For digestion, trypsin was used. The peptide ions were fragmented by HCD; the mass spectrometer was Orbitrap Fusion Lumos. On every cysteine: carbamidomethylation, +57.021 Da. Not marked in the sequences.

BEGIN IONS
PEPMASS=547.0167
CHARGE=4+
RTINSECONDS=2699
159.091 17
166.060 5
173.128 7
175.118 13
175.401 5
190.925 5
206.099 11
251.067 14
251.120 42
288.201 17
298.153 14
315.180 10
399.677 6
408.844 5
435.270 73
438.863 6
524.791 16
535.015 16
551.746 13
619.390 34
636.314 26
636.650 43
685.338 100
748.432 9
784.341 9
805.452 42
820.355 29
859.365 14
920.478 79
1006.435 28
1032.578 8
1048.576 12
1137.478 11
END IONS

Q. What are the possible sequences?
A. MFDRQSGEWKDGEALFLR
Assignment confidence: high, 99%

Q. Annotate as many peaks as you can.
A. 175.118 y1+, 288.201 y2+, 435.270 y3+, 619.390 y5+, 748.432 y6+, 805.452 y7+, 920.478 y8+, 1048.576 y9+, 524.791 y9++, 636.314 y16+++, 685.338 y17+++, 1137.478 b9+, 251.120 a2+, 315.180 int WK, 159.091 imm. W, 636.650 y16+++ 13C

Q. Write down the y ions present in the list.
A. y1, y2, y3, y5, y6, y7, y8, y9, y16 and y17.